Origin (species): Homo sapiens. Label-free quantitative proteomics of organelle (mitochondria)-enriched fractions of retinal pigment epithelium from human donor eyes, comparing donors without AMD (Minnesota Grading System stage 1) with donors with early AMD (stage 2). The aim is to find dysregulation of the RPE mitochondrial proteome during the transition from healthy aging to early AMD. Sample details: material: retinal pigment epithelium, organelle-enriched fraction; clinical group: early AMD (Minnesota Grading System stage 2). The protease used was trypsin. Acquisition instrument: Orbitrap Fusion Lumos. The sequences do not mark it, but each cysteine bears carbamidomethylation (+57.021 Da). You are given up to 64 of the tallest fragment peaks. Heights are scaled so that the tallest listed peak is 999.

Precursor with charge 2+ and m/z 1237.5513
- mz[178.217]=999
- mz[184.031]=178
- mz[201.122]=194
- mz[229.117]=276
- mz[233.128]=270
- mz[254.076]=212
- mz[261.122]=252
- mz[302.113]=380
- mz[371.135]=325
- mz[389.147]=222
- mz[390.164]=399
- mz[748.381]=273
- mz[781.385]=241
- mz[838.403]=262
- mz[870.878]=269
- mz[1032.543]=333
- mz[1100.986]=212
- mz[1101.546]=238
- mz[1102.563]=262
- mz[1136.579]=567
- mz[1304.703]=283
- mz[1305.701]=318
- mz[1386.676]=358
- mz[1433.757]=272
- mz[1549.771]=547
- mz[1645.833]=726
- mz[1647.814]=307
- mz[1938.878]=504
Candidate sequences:
1) DWSFPYEYSYGLQGGMAFLDK (prob. 90%)
Modified residues: none
Formula: C117H156N24O34S
Precursor mass error: -2.3 ppm
Cleavages seen: 7 of 20
From protein: Atlastin-3 (ATL3, Q6DD88)
Location: 214-234
Measured neutral mass: 2473.088 Da
Order not shown by the fragments: D1-W2, P5-Y8, S9-Y10, G11-Q13, G15-K21
Interpreted peaks: 302.11 -> b2; 371.14 -> b3-H2O; 389.15 -> b3; 390.16 -> internal PYE; 781.39 -> y7; 838.40 -> y8; 1136.58 -> y11; 1386.68 -> y13; 1938.88 -> y17